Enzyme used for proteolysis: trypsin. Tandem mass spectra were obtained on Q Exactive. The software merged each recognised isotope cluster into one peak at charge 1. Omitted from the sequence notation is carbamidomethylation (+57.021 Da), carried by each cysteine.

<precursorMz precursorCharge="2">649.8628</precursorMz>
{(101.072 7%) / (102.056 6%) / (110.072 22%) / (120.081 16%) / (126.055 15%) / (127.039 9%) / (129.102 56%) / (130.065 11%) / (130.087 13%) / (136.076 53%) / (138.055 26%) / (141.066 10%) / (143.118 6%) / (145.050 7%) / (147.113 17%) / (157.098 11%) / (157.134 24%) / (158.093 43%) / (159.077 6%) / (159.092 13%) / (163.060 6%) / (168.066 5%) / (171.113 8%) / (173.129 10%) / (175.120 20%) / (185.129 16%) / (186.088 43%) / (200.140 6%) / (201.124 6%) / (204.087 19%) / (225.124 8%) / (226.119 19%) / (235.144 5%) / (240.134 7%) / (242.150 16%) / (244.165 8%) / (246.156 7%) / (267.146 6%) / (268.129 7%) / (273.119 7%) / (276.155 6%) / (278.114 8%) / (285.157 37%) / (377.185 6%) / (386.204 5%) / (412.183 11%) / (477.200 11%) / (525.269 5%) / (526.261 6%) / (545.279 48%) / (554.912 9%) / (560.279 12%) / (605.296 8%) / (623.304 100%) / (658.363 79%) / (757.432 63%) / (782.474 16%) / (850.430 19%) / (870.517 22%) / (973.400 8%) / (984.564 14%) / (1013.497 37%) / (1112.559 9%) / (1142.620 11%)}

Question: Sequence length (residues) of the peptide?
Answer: 13 residues.

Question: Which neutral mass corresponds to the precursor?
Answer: With 1.00728 as the proton mass, (m/z − 1.00728) × 2 = 1297.711 Da.

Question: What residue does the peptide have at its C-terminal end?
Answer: Arginine (R).

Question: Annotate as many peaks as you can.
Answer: 101.072 = immonium Q, 129.102 = a2, 157.098 = b2, 158.093 = y1-NH3, 175.120 = y1, 226.119 = b3-H2O, 246.156 = y2, 273.119 = SAN internal, 285.157 = LGN internal, 386.204 = SANL internal, 412.183 = b5-NH3, 525.269 = b6-NH3, 545.279 = y5, 658.363 = y6, 757.432 = y7, 870.517 = y8, 984.564 = y9, 1142.620 = y11

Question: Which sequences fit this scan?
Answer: GVSANLVLGNQAR
Confidence in the match: 0.99